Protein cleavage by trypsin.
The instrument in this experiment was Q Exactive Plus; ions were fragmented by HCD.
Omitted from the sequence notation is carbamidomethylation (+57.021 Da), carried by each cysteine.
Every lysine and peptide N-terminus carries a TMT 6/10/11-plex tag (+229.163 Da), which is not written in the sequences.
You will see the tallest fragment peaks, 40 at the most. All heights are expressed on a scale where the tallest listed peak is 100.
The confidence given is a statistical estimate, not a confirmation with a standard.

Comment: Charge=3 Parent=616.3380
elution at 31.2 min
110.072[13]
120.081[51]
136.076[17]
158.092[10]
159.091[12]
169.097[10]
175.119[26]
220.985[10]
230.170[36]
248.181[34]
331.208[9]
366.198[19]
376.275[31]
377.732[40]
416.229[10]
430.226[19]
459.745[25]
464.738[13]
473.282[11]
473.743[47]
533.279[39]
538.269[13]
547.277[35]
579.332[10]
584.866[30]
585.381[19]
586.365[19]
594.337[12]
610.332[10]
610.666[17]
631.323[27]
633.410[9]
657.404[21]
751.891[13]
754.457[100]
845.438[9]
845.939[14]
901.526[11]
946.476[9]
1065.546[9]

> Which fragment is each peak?
y1 +R 175.119; y4 +QLG 473.282; y5 +L 586.365; y6 +A 657.404; y7 +P 754.457; y7²⁺ 377.732; y8 +F 901.526; b4²⁺ 366.198; b5²⁺ +Q 430.226; b6 +S 946.476; b6²⁺ 473.743; b7²⁺ +F 547.277; b9²⁺ +PA 631.323; b11²⁺ +LQ 751.891; y1-NH3 158.092; b6-H2O²⁺ 464.738; b7-H2O²⁺ 538.269; p-H2O³⁺ 610.332; p-NH3³⁺ 610.666; internal PA 169.097; Imm-F 120.081; whole tag 230.170

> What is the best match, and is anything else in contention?
RSEEQSFPALQLGR
Probability correct: 99%
Other contenders: none

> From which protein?
MotA/TolQ/ExbB proton channel domain-containing protein (DQK91_03995, A0A6P1ZJE6), residues 236 to 249.

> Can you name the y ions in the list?
y1, y4, y5, y6, y7 and y8.

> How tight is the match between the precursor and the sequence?
We calculate m/z 616.3373, so the error is +1.2 ppm.